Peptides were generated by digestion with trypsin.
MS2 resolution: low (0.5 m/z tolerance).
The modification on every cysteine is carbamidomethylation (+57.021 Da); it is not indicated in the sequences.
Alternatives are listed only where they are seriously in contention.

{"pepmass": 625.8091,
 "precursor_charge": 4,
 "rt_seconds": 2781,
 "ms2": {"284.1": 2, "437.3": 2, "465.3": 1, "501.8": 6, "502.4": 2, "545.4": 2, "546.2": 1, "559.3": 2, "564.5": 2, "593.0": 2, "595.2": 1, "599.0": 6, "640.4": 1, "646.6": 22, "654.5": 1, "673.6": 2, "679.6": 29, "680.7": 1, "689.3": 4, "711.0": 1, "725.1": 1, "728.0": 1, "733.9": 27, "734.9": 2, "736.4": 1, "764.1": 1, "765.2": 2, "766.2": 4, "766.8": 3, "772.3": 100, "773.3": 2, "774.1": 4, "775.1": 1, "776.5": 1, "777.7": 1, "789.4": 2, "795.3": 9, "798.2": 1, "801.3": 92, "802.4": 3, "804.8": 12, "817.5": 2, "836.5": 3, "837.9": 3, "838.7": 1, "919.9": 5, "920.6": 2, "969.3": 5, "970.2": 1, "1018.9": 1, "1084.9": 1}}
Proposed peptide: VSDYVVYQWDKDGKYHQLEK (confident)
PTMs: none
Chemical formula: C115H166N28O35
Error: +0.1 ppm
Share of listed intensity explained: 78%
Cleavages seen: 9 of 19
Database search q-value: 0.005
Observed mass: 2499.207 Da
Order taken from the database: V6-Y7, W9-D12, G13-K14, Y15-K20
Peak identities:
y8++	501.8
b5	564.5
y15+++	646.6
y16+++	679.6
y17+++	733.9
y18+++	772.3
y12++	774.1
y19-H2O+++	795.3
y19+++	801.3
y6	817.5
y13++	837.9
y15++	969.3